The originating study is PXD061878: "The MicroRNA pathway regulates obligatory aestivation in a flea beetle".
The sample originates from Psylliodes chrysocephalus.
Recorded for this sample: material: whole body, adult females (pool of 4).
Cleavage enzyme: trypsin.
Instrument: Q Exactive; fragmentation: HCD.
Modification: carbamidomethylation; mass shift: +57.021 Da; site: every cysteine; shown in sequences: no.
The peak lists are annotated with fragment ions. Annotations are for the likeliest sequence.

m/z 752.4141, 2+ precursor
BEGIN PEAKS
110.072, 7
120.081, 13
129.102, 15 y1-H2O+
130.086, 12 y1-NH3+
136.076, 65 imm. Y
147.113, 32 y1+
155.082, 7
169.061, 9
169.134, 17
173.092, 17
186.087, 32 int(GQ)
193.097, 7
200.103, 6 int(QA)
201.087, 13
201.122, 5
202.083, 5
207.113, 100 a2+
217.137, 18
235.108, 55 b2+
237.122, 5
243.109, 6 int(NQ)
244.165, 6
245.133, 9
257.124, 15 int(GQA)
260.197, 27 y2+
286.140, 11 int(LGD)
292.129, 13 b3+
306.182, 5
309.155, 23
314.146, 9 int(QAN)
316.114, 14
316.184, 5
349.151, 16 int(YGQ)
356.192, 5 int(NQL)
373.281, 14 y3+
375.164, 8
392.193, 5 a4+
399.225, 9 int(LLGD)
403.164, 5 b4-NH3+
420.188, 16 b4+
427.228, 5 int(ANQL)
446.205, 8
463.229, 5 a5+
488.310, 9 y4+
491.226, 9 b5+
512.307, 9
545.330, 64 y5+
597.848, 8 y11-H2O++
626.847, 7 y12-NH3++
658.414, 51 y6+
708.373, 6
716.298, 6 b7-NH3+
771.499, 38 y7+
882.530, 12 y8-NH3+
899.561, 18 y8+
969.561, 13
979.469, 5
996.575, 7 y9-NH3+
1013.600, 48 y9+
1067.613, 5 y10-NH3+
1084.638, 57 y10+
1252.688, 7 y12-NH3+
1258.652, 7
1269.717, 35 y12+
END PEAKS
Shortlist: {"AYGQANQLLGDIIK": "99%"}
Molecular formula: C67H110N18O21
Bonds covered: 12 of 13